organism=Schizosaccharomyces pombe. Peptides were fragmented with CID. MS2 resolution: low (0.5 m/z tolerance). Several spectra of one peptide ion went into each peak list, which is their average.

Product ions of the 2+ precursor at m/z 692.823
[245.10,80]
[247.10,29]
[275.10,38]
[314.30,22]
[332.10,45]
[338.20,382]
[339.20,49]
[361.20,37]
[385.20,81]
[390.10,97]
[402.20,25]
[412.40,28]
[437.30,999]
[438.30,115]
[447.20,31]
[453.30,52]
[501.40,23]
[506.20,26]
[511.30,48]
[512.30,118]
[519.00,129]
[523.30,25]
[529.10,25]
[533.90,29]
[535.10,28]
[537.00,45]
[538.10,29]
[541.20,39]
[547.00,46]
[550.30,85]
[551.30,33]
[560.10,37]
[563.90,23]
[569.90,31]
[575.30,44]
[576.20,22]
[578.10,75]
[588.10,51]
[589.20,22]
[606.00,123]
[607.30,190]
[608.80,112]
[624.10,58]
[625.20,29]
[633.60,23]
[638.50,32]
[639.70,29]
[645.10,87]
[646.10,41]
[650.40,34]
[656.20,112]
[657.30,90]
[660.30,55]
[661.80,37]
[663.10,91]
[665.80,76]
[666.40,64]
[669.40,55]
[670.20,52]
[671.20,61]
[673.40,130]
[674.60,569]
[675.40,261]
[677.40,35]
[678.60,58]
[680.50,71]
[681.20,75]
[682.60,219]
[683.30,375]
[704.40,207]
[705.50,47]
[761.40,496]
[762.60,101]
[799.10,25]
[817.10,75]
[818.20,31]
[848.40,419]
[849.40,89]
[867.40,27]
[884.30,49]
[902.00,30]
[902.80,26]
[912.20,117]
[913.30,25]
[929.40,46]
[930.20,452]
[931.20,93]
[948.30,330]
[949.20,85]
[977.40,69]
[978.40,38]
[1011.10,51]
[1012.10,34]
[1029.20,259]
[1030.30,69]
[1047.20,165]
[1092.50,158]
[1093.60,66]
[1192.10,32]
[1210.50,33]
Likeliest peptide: EYDESGPGIVYR
ID confidence: confident
Could also be: n/a
Modifications: none | Molecular formula: C61H89N15O22 | Species: Schizosaccharomyces pombe | Order not shown by the fragments: E1-Y2
Annotated peaks: {"b2-H2O": 275.10, "y2": 338.20, "b3-H2O": 390.10, "y3": 437.30, "y3 isotope": 438.30, "b4-H2O": 519.00, "y4": 550.30, "y4 isotope": 551.30, "y5": 607.30, "b5": 624.10, "b5 isotope": 625.20, "b6-H2O": 663.10, "b6": 681.20, "y6": 704.40, "y6 isotope": 705.50, "y7": 761.40, "y7 isotope": 762.60, "y8": 848.40, "y8 isotope": 849.40, "b9": 948.30, "b9 isotope": 949.20, "y9": 977.40, "y9 isotope": 978.40, "y10": 1092.50, "y10 isotope": 1093.60, "b11": 1210.50}